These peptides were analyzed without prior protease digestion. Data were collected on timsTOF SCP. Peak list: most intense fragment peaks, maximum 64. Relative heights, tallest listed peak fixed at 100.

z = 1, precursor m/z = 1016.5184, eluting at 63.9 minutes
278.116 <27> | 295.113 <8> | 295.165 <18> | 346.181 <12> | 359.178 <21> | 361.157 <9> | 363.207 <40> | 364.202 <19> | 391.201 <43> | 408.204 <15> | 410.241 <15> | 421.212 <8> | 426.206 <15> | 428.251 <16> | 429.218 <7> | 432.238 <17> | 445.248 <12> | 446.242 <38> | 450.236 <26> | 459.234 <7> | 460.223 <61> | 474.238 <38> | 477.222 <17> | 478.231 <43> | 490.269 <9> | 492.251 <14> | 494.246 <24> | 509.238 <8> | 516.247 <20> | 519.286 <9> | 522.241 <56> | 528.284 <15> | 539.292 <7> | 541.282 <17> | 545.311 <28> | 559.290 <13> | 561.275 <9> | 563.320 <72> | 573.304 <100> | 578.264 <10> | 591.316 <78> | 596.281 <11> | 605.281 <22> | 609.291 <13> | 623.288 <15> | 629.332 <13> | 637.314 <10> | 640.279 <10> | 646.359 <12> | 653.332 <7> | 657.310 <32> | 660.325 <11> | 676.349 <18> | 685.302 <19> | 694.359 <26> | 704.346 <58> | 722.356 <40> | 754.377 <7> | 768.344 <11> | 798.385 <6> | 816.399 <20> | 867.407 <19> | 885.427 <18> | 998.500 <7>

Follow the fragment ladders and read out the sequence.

Precursor at m/z 1016.5184 and 1+, hence neutral mass 1015.511 Da.

The y series goes from the C-terminus, and its starting value is water plus a proton (19.018):
y2 295.165: +276.147 = a gap that fits L/I + Y (order open)
y3 426.206: +131.041 = M
y4 539.292: +113.086 = L/I
y ion 653.332: +114.040 = possibly N, or G + G
y ion 816.399: +163.067 = Y
Last y ion to whole peptide (MH+): 200.12 = a gap that fits L/I + S, or T + V (order open)

For the b series, read from the N-terminus and start from a proton (1.007):
b ion 421.212: +420.205 = a gap, left open
b ion 478.231: +57.019 = G
b ion 591.316: +113.085 = L/I
b ion 722.356: +131.040 = M
b ion 885.427: +163.071 = Y
Delta mass, final b ion to full peptide (MH+ minus water): 113.08 = L/I

Between the cleavages of b 421.212 and y 653.332, by the precursor mass: 57.02 = G

So far the sequence reads [200.12 Da]YGGLMYL, with masses in place of the unread parts. I and L are not distinguished.

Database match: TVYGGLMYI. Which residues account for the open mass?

TV weighs 200.116, for the gap of 200.12.
Whole peptide: calculated 1015.505 Da, measured 1015.511.

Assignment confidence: almost certain
Labelled peaks:
ion	m/z
b6-H2O	573.30
b6	591.32
a6	563.32
b5-H2O	460.22
b7-H2O	704.35
b5	478.23
internal YGGL	391.20
b7	722.36
internal YGG	278.12
a5	450.24
a7	694.36
internal GGLM	359.18
y7	816.40
b8-H2O	867.41
b8	885.43
y2	295.17
y3	426.21
b4	421.21
parent-H2O	998.50
y4	539.29
y6	653.33